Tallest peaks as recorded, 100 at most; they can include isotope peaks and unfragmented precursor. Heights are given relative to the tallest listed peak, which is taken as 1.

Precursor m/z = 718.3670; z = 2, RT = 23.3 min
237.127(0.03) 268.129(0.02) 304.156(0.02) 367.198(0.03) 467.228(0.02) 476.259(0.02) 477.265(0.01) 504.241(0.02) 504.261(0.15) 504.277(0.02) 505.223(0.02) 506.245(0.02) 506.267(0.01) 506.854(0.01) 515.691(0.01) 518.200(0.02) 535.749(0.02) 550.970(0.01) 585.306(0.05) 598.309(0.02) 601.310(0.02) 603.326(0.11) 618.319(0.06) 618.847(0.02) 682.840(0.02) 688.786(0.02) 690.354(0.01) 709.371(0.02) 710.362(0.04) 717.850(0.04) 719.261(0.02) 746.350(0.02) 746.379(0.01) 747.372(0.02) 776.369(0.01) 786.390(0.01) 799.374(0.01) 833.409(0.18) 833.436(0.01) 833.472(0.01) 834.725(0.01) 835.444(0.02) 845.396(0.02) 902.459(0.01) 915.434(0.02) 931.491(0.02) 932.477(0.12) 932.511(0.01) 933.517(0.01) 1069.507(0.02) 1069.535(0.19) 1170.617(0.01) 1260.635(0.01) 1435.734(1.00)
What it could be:
#1 D(-18.01)GLVHVSQISNER, 85%
#2 something else, 15%
Formula: C60H98N20O21
Protein match: Polyribonucleotide nucleotidyltransferase (pnp, B8GWZ0)
Position in protein: 648-660
Protein's organism: Caulobacter vibrioides
Residues the ladder does not order: D1-L3, S10-N11, E12-R13
Annotated peaks:
304.156,y2
618.319,y5
746.379,y6
833.409,y7
932.477,y8
1069.535,y9
268.129,b3
367.198,b4
504.261,b5
603.326,b6
690.354,b7
931.491,b9
915.434,y8-NH3
585.306,b6-H2O
476.259,a5
709.371,precursor-H2O++
1435.734,precursor
477.265,a5 isotope

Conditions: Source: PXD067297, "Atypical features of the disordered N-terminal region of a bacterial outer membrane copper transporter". Derived from Caulobacter vibrioides NA1000. The sample: strain: NA1000; medium: PYE. Digestion of the proteins employed trypsin. What were the spectra measured on? timsTOF Pro.